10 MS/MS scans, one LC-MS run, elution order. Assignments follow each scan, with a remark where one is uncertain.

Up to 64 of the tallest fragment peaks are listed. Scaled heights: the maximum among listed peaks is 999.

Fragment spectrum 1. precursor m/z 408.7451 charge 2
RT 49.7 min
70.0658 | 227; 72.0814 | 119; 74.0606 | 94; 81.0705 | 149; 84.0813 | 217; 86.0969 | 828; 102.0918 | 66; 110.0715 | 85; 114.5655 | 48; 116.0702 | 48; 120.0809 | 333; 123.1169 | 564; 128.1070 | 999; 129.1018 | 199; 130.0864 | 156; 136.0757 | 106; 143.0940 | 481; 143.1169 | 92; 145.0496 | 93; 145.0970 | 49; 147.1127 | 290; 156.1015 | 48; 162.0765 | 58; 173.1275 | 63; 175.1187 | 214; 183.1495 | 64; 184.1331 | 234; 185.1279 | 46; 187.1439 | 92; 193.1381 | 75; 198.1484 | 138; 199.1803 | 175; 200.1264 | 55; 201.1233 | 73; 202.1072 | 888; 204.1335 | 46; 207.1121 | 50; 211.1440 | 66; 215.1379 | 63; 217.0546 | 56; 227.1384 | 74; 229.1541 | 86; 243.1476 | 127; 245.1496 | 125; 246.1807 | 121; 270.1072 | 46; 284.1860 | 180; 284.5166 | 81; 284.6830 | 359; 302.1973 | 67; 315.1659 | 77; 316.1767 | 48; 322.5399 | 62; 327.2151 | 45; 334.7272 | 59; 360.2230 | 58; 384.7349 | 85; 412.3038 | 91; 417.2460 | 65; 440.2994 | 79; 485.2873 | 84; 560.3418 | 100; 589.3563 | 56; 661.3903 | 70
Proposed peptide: (ac)-LTSLNVK
ID confidence: 70%
Precursor neutral mass: 815.476 Da
Ions assigned: 147.11 -> y(1); 246.18 -> y(2); 360.22 -> y(3); 560.34 -> y(5); 661.39 -> y(6); 156.10 -> b(1); 129.10 -> y(1)-H2O; 130.09 -> y(1)-NH3; 128.11 -> a(1); 229.15 -> a(2); 315.17 -> int(SLN); 72.08 -> V immonium; 74.06 -> T immonium; 84.08 -> K-NH3 immonium; 86.10 -> L/I immonium

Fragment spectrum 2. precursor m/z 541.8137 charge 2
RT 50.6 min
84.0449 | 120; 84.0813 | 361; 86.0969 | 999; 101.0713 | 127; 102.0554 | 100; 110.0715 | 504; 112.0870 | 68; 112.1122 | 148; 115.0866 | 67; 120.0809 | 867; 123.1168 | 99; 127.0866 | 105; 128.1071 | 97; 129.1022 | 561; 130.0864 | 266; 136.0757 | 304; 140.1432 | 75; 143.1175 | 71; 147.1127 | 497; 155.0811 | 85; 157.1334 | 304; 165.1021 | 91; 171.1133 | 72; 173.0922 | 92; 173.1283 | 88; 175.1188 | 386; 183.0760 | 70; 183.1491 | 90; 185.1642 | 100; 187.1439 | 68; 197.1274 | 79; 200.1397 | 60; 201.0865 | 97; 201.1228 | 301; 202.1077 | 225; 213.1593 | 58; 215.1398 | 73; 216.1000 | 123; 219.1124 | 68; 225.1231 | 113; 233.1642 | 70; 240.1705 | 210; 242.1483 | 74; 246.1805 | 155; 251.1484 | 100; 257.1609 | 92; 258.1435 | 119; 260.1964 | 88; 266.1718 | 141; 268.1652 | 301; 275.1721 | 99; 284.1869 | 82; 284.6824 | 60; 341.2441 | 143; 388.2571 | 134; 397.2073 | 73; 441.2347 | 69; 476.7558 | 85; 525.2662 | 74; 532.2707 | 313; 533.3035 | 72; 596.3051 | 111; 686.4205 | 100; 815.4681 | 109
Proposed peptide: (+26)-IQEGAAVLQK
ID confidence: 90%
Mass error: -0.3 ppm; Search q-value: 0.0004; Protein's organism: Mus musculus; Precursor neutral mass: 1081.613 Da
Ions assigned: 147.11 -> y(1); 275.17 -> y(2); 388.26 -> y(3); 686.42 -> y(7); 815.47 -> y(8); 268.17 -> b(2); 397.21 -> b(3); 525.27 -> b(5); 596.31 -> b(6); 129.10 -> y(1)-H2O; 130.09 -> y(1)-NH3; 257.16 -> y(2)-H2O; 258.14 -> y(2)-NH3; 112.11 -> a(1); 240.17 -> a(2); 533.30 -> precursor-NH3 2+; 242.15 -> int(AAV); 84.04 -> E-H2O immonium; 84.08 -> K-NH3 immonium; 86.10 -> L/I immonium; 101.07 -> Q immonium; 102.06 -> E immonium

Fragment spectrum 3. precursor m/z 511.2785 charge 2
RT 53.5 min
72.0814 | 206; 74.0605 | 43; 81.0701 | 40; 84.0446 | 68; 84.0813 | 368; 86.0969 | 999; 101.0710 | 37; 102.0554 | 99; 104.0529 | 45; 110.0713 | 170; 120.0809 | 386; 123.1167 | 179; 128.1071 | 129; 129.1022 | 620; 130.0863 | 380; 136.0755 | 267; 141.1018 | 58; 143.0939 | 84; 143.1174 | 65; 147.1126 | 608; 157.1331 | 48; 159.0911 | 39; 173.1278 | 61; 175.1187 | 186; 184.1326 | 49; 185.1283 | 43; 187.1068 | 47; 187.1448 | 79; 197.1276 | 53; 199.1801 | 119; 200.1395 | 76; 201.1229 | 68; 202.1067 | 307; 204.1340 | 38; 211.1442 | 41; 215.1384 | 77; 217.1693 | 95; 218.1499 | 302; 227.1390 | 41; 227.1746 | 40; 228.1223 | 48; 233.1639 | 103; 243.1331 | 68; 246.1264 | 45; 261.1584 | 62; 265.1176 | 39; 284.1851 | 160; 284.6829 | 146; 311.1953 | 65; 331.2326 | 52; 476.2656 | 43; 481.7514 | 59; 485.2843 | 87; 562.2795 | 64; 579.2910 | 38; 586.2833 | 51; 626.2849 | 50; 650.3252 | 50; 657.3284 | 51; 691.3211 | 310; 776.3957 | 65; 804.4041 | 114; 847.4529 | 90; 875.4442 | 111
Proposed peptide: (+26)-RFTMELAK
ID confidence: 55%
Precursor neutral mass: 1020.542 Da
Ions assigned: 147.11 -> y(1); 218.15 -> y(2); 331.23 -> y(3); 562.28 -> b(4); 691.32 -> b(5); 804.40 -> b(6); 875.44 -> b(7); 129.10 -> y(1)-H2O; 130.09 -> y(1)-NH3; 200.14 -> y(2)-H2O; 201.12 -> y(2)-NH3; 847.45 -> a(7); 74.06 -> T immonium; 84.04 -> E-H2O immonium; 84.08 -> K-NH3 immonium; 86.10 -> L/I immonium; 102.06 -> E immonium; 104.05 -> M immonium; 120.08 -> F immonium

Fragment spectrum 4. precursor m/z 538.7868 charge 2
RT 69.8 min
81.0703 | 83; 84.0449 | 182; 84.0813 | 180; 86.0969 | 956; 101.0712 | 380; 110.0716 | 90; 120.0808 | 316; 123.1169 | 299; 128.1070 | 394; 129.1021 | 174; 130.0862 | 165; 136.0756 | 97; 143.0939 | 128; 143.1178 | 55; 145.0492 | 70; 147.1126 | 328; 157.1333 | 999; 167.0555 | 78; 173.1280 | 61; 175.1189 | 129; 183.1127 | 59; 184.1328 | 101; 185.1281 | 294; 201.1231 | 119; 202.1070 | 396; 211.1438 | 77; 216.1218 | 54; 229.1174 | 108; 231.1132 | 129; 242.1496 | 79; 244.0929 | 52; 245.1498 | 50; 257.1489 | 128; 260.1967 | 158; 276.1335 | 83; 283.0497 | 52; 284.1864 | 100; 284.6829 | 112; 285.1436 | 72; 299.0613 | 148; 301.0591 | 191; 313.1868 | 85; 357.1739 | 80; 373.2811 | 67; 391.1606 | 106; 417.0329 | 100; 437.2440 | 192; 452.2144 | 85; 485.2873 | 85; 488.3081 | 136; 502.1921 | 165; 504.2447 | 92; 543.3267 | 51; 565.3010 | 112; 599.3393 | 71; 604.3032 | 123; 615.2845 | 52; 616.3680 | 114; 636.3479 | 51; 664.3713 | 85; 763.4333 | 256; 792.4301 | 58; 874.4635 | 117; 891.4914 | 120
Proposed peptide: (ac)-LEQVLSSMK
ID confidence: 70%
Precursor neutral mass: 1075.559 Da
Ions assigned: 147.11 -> y(1); 452.21 -> y(4); 565.30 -> y(5); 664.37 -> y(6); 792.43 -> y(7); 285.14 -> b(2); 129.10 -> y(1)-H2O; 130.09 -> y(1)-NH3; 128.11 -> a(1); 257.15 -> a(2); 357.17 -> int(EQV); 84.04 -> E-H2O immonium; 84.08 -> K-NH3 immonium; 86.10 -> L/I immonium; 101.07 -> Q immonium

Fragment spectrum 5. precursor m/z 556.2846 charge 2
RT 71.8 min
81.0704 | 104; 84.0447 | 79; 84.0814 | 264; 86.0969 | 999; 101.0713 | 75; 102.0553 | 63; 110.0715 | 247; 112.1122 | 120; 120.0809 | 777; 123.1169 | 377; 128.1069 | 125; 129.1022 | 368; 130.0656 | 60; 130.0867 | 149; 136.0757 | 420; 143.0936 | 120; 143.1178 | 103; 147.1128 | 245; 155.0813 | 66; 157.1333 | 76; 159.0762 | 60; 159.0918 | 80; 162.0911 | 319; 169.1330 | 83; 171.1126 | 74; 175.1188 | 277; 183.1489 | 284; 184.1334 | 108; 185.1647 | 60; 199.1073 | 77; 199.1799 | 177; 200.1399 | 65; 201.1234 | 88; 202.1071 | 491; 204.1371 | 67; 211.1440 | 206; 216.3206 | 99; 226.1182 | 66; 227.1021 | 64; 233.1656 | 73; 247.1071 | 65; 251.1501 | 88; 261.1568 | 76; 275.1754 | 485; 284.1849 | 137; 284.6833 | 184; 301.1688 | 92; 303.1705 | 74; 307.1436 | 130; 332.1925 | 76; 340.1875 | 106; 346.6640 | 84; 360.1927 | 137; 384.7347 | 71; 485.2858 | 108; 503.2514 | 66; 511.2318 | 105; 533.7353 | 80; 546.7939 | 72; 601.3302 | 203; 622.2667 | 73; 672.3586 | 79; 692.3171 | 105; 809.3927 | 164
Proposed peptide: (+26)-LYGIQGFC(cam)K
ID confidence: 90%
Mass error: +1.3 ppm; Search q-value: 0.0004; Protein's organism: Mus musculus; Precursor neutral mass: 1110.555 Da
Ions assigned: 147.11 -> y(1); 307.14 -> y(2); 511.23 -> y(4); 809.39 -> y(7); 303.17 -> b(2); 360.19 -> b(3); 601.33 -> b(5); 129.10 -> y(1)-H2O; 130.09 -> y(1)-NH3; 622.27 -> y(5)-NH3; 112.11 -> a(1); 275.18 -> a(2); 332.19 -> a(3); 84.04 -> Q-NH3 immonium; 84.08 -> K-NH3 immonium; 86.10 -> L/I immonium; 101.07 -> Q immonium; 120.08 -> F immonium; 136.08 -> Y immonium

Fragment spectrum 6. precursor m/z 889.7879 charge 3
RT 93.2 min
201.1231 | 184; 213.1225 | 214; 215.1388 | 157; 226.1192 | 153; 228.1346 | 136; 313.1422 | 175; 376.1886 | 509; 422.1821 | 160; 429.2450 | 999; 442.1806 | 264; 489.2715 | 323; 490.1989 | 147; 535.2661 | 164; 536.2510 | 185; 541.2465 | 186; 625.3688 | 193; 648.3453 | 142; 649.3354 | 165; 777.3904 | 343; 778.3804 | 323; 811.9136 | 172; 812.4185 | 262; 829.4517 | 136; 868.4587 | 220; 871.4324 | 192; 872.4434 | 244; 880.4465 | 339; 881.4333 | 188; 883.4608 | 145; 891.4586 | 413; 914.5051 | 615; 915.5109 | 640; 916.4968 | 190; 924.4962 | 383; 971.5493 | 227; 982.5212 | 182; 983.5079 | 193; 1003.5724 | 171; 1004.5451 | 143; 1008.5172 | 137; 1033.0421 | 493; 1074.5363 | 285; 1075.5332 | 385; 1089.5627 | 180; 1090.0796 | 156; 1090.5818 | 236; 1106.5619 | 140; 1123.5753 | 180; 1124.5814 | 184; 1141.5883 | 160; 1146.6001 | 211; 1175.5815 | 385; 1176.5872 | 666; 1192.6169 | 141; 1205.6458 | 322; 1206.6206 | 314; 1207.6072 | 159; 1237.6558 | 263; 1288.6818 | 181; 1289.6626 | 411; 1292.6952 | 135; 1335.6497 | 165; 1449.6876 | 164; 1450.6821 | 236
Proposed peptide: IDM(ox)NLTDLLGELQRDPW(ox)PVPQGK
ID confidence: 35%
Precursor neutral mass: 2666.342 Da
Ions assigned: 429.25 -> y(4); 625.37 -> y(6); 924.50 -> y(8); 811.91 -> y(14) 2+; 868.46 -> y(15) 2+; 982.52 -> y(17) 2+; 1033.04 -> y(18) 2+; 1089.56 -> y(19) 2+; 1146.60 -> y(20) 2+; 490.20 -> b(4); 872.44 -> b(15) 2+; 916.50 -> y(16)-NH3 2+; 201.12 -> a(2); 812.42 -> y(14) 2+ iso1

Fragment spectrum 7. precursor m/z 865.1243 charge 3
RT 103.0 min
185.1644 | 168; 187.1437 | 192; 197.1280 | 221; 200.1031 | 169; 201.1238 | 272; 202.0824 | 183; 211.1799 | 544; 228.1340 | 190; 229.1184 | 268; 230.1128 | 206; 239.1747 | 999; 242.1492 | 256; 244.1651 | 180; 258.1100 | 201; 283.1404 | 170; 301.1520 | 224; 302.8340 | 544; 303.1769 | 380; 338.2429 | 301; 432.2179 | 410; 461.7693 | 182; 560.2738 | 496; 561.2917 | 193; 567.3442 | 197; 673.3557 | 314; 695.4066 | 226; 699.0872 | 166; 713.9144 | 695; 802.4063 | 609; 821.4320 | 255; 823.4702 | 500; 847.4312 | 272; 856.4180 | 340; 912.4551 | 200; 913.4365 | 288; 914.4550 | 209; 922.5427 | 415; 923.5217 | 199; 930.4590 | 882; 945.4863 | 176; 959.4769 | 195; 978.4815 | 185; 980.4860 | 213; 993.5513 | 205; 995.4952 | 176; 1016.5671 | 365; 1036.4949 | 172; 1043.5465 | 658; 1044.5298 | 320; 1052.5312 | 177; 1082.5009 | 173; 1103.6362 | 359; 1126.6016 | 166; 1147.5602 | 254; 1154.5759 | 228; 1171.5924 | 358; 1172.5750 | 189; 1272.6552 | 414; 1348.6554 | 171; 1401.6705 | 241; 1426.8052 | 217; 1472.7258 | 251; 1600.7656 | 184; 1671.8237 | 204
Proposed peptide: (+26)-VLVTQQQVAQAETQLQELQEQR
ID confidence: 80%
Precursor neutral mass: 2592.351 Da
Ions assigned: 303.18 -> y(2); 432.22 -> y(3); 560.27 -> y(4); 673.36 -> y(5); 802.41 -> y(6); 930.46 -> y(7); 1043.55 -> y(8); 1171.59 -> y(9); 1272.66 -> y(10); 1401.67 -> y(11); 1472.73 -> y(12); 1600.77 -> y(13); 1671.82 -> y(14); 239.17 -> b(2); 338.24 -> b(3); 567.34 -> b(5); 695.41 -> b(6); 823.47 -> b(7); 922.54 -> b(8); 912.46 -> y(7)-H2O; 913.44 -> y(7)-NH3; 1154.58 -> y(9)-NH3; 1103.64 -> b(10)-H2O; 211.18 -> a(2); 200.10 -> int(AQ); 201.12 -> int(VT); 228.13 -> int(QV); 230.11 -> int(TQ); 242.15 -> int(QL); 258.11 -> int(QE)

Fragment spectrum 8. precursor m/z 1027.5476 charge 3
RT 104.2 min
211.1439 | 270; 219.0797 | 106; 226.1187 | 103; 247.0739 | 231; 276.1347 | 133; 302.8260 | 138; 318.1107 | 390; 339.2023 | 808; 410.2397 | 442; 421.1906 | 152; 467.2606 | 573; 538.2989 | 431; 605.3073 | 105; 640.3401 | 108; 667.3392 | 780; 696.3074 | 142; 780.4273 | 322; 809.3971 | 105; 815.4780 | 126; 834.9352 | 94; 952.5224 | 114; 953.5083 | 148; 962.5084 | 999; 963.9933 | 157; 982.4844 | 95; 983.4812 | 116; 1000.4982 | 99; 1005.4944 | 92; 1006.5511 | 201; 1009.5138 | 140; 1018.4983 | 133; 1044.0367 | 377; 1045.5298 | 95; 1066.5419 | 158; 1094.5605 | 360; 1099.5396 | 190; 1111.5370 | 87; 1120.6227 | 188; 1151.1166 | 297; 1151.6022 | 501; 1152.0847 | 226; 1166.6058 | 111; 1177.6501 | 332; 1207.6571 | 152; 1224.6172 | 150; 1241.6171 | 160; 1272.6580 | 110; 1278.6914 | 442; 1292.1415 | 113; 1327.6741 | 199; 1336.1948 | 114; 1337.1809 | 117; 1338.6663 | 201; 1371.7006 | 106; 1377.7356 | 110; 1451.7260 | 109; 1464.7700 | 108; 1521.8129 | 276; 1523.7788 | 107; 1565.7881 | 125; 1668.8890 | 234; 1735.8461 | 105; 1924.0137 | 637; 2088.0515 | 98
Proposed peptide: (+26)-LAQAGAEILTYPSAFGSVTGPAHWEVLLR
ID confidence: 90%
Mass error: +2.6 ppm; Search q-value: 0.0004; Protein's organism: Mus musculus; Precursor neutral mass: 3079.621 Da
Ions assigned: 815.48 -> y(6); 952.52 -> y(7); 1120.62 -> y(9); 1177.65 -> y(10); 1278.69 -> y(11); 1521.81 -> y(14); 1668.89 -> y(15); 834.94 -> y(15) 2+; 1924.01 -> y(18); 962.51 -> y(18) 2+; 1044.04 -> y(19) 2+; 1094.56 -> y(20) 2+; 1151.12 -> y(21) 2+; 1207.66 -> y(22) 2+; 1336.19 -> y(25) 2+; 1371.70 -> y(26) 2+; 211.14 -> b(2); 339.20 -> b(3); 410.24 -> b(4); 467.26 -> b(5); 538.30 -> b(6); 667.34 -> b(7); 780.43 -> b(8); 1006.55 -> y(8)-NH3; 953.51 -> y(18)-H2O 2+; 1327.67 -> y(25)-NH3 2+; 226.12 -> int(GPA); 276.13 -> int(AFG)

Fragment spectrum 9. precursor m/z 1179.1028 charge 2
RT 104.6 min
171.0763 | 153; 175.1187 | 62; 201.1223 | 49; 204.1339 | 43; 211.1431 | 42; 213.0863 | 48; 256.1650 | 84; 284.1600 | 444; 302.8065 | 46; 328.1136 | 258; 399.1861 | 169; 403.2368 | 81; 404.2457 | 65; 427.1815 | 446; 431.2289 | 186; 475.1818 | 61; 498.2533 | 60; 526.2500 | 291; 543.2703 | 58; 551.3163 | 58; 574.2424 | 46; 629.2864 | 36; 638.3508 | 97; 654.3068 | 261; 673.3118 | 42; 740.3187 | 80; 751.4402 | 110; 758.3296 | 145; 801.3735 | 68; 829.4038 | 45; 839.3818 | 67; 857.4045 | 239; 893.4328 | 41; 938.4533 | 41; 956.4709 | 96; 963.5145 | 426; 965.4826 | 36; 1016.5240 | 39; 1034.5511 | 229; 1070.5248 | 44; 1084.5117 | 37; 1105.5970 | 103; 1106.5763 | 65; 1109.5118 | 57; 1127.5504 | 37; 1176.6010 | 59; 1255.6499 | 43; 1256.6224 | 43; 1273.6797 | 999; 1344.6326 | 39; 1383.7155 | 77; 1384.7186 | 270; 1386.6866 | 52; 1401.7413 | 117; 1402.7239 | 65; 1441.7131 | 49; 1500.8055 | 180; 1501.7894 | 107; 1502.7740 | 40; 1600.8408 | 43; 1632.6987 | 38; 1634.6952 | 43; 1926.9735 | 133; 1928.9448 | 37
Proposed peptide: (+26)-SGLFPDDVVQPAAAPDLSFSLGK
ID confidence: 90%
Mass error: -1.7 ppm; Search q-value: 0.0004; Protein's organism: Mus musculus; Precursor neutral mass: 2356.191 Da
Ions assigned: 204.13 -> y(2); 404.25 -> y(4); 551.32 -> y(5); 638.35 -> y(6); 751.44 -> y(7); 963.51 -> y(9); 1034.55 -> y(10); 1105.60 -> y(11); 1273.68 -> y(13); 1401.74 -> y(14); 1500.81 -> y(15); 1926.97 -> y(19); 171.08 -> b(2); 284.16 -> b(3); 431.23 -> b(4); 758.33 -> b(7); 857.40 -> b(8); 956.47 -> b(9); 1383.72 -> y(14)-H2O; 1384.72 -> y(14)-NH3; 740.32 -> b(7)-H2O; 938.45 -> b(9)-H2O; 256.17 -> a(3); 403.24 -> a(4); 829.40 -> a(8); 201.12 -> int(LS); 213.09 -> int(PD); 328.11 -> int(PDD); 427.18 -> int(PDDV); 475.18 -> int(FPDD); 526.25 -> int(PDDVV); 654.31 -> int(PDDVVQ)

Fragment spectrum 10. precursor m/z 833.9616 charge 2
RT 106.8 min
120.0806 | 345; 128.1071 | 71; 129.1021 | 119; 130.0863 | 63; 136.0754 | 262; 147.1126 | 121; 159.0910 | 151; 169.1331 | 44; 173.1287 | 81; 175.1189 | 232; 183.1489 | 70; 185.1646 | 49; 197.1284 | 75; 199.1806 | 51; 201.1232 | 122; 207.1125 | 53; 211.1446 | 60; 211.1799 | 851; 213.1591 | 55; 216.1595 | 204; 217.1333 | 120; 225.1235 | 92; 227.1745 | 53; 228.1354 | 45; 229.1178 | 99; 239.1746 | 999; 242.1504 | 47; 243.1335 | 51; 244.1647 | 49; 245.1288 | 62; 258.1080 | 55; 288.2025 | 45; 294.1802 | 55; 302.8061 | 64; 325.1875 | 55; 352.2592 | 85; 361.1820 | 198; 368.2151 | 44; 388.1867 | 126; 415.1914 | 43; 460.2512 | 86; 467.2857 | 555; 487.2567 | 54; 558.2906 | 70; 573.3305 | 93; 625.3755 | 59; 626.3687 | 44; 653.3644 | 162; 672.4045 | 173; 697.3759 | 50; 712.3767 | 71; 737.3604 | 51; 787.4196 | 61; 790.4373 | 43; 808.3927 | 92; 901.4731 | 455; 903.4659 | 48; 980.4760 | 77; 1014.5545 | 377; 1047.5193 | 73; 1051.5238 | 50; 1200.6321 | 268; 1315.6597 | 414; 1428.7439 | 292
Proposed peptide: (+26)-VLIDWINDVLVGER
ID confidence: 85%
Mass error: -0.2 ppm; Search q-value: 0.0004; Protein's organism: Mus musculus; Precursor neutral mass: 1665.909 Da
Ions assigned: 175.12 -> y(1); 361.18 -> y(3); 460.25 -> y(4); 573.33 -> y(5); 672.40 -> y(6); 901.47 -> y(8); 1014.55 -> y(9); 1200.63 -> y(10); 1315.66 -> y(11); 1428.74 -> y(12); 239.17 -> b(2); 352.26 -> b(3); 467.29 -> b(4); 653.36 -> b(5); 211.18 -> a(2); 185.16 -> int(VL-CO); 199.18 -> int(LI-CO); 201.12 -> int(ID-CO); 213.16 -> int(VL); 227.17 -> int(LI); 228.14 -> int(IN); 229.12 -> int(ID); 159.09 -> W immonium

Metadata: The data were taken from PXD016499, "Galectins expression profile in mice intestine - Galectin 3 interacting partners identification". This one is from Mus musculus. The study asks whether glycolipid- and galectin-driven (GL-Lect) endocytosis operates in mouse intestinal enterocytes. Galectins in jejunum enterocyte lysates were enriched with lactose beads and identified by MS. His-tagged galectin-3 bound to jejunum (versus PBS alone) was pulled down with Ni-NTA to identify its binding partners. Sample conditions: strain: C57BL/6; material: jejunum enterocytes. The digest was prepared with trypsin. Peptide fragmentation: HCD.